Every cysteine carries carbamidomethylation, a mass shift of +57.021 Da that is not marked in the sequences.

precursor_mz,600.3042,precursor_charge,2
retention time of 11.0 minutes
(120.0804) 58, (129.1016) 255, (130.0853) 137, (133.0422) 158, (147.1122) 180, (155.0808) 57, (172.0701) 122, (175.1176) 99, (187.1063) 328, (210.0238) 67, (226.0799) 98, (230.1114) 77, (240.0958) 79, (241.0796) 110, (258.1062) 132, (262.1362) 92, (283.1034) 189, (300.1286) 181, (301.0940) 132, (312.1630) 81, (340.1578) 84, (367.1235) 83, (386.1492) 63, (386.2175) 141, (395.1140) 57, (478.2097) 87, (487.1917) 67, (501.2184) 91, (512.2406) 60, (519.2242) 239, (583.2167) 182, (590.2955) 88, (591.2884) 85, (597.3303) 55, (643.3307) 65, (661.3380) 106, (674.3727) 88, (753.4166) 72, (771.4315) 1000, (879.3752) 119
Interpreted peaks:
147.11: y1
674.37: y7
771.43: y8
386.22: y8^2
172.07: b2
300.13: b3
129.10: y1-18
130.09: y1-17
753.42: y8-18
283.10: b3-17
591.29: precursor-18^2
155.08: int. PG
230.11: int. QT
240.10: int. QE-18
258.11: int. QE
340.16: int. PGGQ
512.24: int. PGGQTA
Leading candidate: GNQEPGGQTALK (strong)
PTMs: none
Formula: C49H82N16O19
Precursor mass error: -0.3 ppm
Intensity explained: 54%
Cleavages seen: 5 of 11
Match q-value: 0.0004
Measured neutral mass: 1198.594 Da
Specificity: one end was not made by the enzyme
Order taken from the database: G1-N2, G6-L11

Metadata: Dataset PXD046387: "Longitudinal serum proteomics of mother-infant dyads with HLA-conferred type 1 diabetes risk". Sample from Homo sapiens. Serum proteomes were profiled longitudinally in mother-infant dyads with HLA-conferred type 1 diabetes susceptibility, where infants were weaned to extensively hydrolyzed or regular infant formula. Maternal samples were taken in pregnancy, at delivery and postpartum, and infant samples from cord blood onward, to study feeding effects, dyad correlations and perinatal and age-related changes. Sample details: material: cord blood serum; clinical group: HLA-conferred type 1 diabetes risk; time: birth. For digestion, trypsin was used. Spectra from Q Exactive HF, fragmentation method HCD.